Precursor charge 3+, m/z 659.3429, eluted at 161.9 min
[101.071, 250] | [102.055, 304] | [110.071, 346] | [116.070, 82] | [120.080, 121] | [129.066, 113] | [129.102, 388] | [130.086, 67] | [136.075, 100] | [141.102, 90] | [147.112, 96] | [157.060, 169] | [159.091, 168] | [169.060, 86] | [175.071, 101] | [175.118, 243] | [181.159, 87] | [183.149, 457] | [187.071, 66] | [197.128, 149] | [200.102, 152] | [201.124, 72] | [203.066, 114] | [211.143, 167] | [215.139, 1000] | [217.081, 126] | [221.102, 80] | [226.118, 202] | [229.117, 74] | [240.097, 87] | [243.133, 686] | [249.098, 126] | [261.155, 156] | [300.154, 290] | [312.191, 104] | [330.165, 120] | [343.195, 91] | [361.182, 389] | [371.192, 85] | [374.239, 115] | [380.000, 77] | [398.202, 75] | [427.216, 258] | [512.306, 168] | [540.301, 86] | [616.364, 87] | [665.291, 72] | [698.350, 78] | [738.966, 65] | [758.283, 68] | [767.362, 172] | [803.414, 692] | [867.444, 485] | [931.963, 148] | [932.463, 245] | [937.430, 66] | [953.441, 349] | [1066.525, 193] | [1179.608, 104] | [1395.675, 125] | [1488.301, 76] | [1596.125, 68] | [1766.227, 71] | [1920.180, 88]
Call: IEGAPLTDLIWYKDGER, 99%
Elemental formula: C90H138N22O28 | Calculated mass: 1975.0051 Da | Error: +0.9 ppm | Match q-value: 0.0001
Peak assignments:
y1 175.118
y3 361.182
y6 767.362
y7 953.441
y8 1066.525
y9 1179.608
y11 1395.675
y11^2 698.350
y13^2 803.414
y15^2 867.444
y16^2 931.963
b2 243.133
b3 300.154
b4 371.192
a2 215.139
a4 343.195
int GA-CO 101.071
int GA 129.066
int EG-H2O 169.060
int PL-CO 183.149
int EG 187.071
int DL-CO 201.124
int PL 211.143
int TD 217.081
int GAP 226.118
int DL 229.117
int PLT 312.191
int LTD 330.165
int PLTD 427.216
int PLTDL 540.301
imm(E) 102.055
imm(Y) 136.075
imm(W) 159.091
y16^2 M+1 932.463

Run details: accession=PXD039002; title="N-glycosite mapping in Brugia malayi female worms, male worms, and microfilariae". Sample species: Brugia malayi. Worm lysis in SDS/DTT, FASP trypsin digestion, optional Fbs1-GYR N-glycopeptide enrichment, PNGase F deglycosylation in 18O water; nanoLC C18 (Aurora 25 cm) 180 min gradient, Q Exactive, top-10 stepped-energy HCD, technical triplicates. Conditions of this sample: material: whole worms; time: adult male; treatment: PNGase F deglycosylation in 18O water; extract: total tryptic peptides (no enrichment). Digest: trypsin. MS used: Q Exactive.